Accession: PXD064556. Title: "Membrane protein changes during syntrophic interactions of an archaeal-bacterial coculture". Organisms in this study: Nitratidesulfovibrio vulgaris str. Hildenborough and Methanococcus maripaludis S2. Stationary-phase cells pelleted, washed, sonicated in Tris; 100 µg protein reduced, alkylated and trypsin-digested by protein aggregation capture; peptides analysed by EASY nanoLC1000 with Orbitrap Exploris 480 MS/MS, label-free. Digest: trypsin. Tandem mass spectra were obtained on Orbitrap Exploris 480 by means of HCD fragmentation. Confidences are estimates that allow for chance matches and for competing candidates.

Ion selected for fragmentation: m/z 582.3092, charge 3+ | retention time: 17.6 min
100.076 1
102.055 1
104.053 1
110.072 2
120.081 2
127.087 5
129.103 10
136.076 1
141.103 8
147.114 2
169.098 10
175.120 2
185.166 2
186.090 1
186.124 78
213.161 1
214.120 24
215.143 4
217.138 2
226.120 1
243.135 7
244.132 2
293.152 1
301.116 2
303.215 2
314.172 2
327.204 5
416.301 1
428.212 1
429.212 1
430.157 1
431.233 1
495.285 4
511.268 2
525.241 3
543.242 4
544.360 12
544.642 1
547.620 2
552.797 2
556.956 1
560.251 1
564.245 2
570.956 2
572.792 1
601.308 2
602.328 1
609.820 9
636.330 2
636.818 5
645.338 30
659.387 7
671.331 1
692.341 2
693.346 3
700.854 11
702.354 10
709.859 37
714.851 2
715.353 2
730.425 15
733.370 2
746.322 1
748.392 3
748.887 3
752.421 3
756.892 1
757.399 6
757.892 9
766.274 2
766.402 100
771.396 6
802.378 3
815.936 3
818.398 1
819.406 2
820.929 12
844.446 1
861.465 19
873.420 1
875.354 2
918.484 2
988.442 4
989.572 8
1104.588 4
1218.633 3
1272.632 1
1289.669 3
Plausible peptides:
#1 NVLEANDKMADQLRK, 99%
Molecular formula: C72H125N23O25S
Calculated mass: 1743.8938 Da
Mass error: +6.9 ppm
Matched intensity: 77%
Cleavages seen: 14 of 14
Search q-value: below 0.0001
From protein: Hydrogenase accessory protein HypB (hypB, Q729M1)
Position in protein: 8-22
Order not fixed by the main ion series: none
Assigned peaks:
147.114: y1 +K
303.215: y2 +R
416.301: y3 +L
544.360: y4 +Q
659.387: y5 +D
730.425: y6 +A
861.465: y7 +M
431.233: y7++
495.285: y8++ +K
1104.588: y9 +D
552.797: y9++
1218.633: y10 +N
609.820: y10++
1289.669: y11 +A
645.338: y11++
709.859: y12++ +E
766.402: y13++ +L
511.268: y13+++
815.936: y14++ +V
214.120: b2 +NV
327.204: b3 +L
129.103: y1-H2O
844.446: y7-NH3
601.308: y10-NH3++
1272.632: y11-NH3
636.330: y11-H2O++
636.818: y11-NH3++
700.854: y12-H2O++
757.399: y13-H2O++
757.892: y13-NH3++
186.124: a2
185.166: int(VL-CO)
186.090: int(AN)
213.161: int(VL)
243.135: int(LE)
244.132: int(DK)
301.116: int(AND)
314.172: int(LEA)
429.212: int(ANDK)
430.157: int(EAND)
102.055: Imm-E
104.053: Imm-M